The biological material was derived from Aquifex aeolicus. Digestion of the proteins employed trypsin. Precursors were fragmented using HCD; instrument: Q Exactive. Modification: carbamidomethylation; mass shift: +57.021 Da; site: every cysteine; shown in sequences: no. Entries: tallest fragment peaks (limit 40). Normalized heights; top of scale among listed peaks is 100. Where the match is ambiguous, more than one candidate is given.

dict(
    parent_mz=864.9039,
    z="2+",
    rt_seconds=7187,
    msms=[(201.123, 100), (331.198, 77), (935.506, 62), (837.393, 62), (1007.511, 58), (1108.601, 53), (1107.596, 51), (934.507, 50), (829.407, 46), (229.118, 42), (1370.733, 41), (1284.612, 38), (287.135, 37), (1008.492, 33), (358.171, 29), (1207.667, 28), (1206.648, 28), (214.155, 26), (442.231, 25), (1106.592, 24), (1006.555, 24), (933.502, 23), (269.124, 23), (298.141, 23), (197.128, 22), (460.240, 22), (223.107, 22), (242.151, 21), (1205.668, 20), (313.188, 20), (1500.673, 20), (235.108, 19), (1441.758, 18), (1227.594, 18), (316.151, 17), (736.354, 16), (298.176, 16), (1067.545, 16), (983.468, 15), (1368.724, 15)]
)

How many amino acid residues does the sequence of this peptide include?
16 residues in total.

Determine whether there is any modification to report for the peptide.
The answer is no.

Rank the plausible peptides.
DISEGGYGITFEEPSK [99%]

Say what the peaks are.
331.198 y3
460.240 y4
736.354 y6
837.393 y7
1007.511 y9
1227.594 y11
1284.612 y12
1500.673 y14
229.118 b2
316.151 b3
313.188 y3-H2O
442.231 y4-H2O
298.141 b3-H2O
201.123 a2

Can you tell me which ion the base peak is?
What appears at m/z 201.123 is a2, namely the first 2 residues (DI), charge 1+, minus CO.

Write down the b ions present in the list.
b2 and b3.

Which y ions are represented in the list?
y3, y4, y6, y7, y9, y11, y12 and y14.

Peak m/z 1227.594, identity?
The peak at m/z 1227.594 is assigned to y11, which represents the last 11 residues (GYGITFEEPSK), charge 1+.